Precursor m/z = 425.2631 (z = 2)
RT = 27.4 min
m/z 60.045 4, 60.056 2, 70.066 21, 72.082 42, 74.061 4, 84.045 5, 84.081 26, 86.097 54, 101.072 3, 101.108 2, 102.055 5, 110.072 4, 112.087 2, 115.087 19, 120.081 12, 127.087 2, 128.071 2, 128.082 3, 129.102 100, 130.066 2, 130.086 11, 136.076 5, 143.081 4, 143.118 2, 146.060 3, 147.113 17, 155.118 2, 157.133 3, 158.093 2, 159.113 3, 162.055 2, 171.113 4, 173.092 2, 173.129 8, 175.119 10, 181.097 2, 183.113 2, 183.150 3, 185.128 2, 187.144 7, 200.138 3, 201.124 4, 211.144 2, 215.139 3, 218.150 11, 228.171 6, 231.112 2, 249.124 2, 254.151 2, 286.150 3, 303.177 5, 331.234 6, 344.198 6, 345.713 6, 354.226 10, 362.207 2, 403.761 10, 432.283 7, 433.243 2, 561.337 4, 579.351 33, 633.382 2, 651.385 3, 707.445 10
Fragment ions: 147.113 -> y1 +K, 218.150 -> y2 +A, 331.234 -> y3 +L, 432.283 -> y4 +T, 579.351 -> y5 +F, 707.445 -> y6 +K, 354.226 -> y6^2+, 143.081 -> b1 +(+43.01)-V, 129.102 -> y1-H2O, 130.086 -> y1-NH3, 200.138 -> y2-H2O, 201.124 -> y2-NH3, 561.337 -> y5-H2O, 345.713 -> y6-NH3^2+, 254.151 -> b2-NH3, 115.087 -> a1, 157.133 -> internal-LA-CO, 185.128 -> internal-LA, 187.144 -> internal-TL-CO, 215.139 -> internal-TL, 231.112 -> internal-FT-H2O, 249.124 -> internal-FT, 344.198 -> internal-FTL-H2O, 362.207 -> internal-FTL, 433.243 -> internal-FTLA, 72.082 -> Imm-V, 74.061 -> Imm-T, 84.081 -> Imm-K-NH3, 86.097 -> Imm-L/I, 101.108 -> Imm-K, 120.081 -> Imm-F
Likeliest peptide: (+43.01)-VKFTLAK
Confidence in the match: 0.90
Elemental formula: C40H68N10O10 | Theoretical neutral mass: 848.5120 Da | Precursor mass error: -0.4 ppm | Backbone bonds with an ion: 6 of 6 | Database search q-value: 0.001

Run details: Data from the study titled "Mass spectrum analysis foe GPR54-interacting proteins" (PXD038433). The sample was taken from Mus musculus. Proteins were digested with trypsin. Instrument and fragmentation method: Q Exactive, HCD.